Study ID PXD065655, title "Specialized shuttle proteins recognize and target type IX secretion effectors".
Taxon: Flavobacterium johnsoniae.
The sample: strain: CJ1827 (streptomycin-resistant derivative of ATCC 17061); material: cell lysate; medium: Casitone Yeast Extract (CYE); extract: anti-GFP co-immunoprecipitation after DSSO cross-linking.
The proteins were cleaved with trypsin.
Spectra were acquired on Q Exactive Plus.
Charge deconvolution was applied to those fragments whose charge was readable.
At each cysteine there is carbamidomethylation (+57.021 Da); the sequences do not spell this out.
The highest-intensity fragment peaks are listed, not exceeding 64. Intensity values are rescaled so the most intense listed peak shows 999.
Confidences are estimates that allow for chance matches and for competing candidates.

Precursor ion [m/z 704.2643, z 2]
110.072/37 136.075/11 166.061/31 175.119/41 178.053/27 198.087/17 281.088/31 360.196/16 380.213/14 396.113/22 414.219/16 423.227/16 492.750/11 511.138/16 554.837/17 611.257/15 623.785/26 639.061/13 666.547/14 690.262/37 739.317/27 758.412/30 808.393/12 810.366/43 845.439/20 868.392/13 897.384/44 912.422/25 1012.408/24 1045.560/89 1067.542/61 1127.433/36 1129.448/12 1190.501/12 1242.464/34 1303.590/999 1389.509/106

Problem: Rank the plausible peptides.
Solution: [+27.9949]-HDDDSAQECFR (confidence 90%)

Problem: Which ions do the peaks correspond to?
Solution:
175.119	y(1)
611.257	y(4)
739.317	y(5)
810.366	y(6)
897.384	y(7)
1012.408	y(8)
1127.433	y(9)
1242.464	y(10)
166.061	b(1)
281.088	b(2)
396.113	b(3)
511.138	b(4)
110.072	imm. H

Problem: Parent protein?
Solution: Peptidoglycan hydrolase (SAMN05444388_11381, A0A1M5UBY8), residues 138 to 148 (not unique: other genes encoding it, 1).

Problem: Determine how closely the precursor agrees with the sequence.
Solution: The m/z calculates to 704.2651, so the error is -1.2 ppm.